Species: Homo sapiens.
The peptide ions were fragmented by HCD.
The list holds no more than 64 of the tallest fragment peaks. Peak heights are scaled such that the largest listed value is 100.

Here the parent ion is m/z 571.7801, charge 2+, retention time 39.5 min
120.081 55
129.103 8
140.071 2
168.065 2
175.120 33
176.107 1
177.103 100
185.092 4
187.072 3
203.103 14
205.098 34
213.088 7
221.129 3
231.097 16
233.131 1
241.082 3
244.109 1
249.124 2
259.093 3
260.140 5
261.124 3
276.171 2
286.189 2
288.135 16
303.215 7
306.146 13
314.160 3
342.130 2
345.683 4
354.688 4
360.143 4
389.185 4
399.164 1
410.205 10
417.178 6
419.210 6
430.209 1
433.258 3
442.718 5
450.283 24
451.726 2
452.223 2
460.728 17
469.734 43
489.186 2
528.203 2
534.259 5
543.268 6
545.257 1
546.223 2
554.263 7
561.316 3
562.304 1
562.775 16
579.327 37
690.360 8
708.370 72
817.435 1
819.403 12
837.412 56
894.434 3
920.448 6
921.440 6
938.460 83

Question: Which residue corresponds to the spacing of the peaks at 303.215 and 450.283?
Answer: The step is 147.068; phenylalanine (F) has residue mass 147.068 and matches it.

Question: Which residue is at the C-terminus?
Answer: It is arginine (R).

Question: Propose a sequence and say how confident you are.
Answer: GFTEEEFKR (99%)

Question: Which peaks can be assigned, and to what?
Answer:
175.12 → y1+
303.22 → y2+
450.28 → y3+
579.33 → y4+
708.37 → y5+
354.69 → y5++
837.41 → y6+
419.21 → y6++
938.46 → y7+
469.73 → y7++
543.27 → y8++
205.10 → b2+
306.15 → b3+
286.19 → y2-NH3+
433.26 → y3-NH3+
561.32 → y4-H2O+
562.30 → y4-NH3+
690.36 → y5-H2O+
345.68 → y5-H2O++
819.40 → y6-H2O+
410.21 → y6-H2O++
920.45 → y7-H2O+
921.44 → y7-NH3+
460.73 → y7-H2O++
534.26 → y8-H2O++
288.14 → b3-H2O+
417.18 → b4-H2O+
546.22 → b5-H2O+
177.10 → a2+
562.78 → precursor-H2O++
203.10 → internal-TE-CO
213.09 → internal-TE-H2O
221.13 → internal-FT-CO
231.10 → internal-TE
241.08 → internal-EE-H2O
249.12 → internal-FT
259.09 → internal-EE
276.17 → internal-FK
342.13 → internal-TEE-H2O
360.14 → internal-TEE
489.19 → internal-TEEE
120.08 → F immonium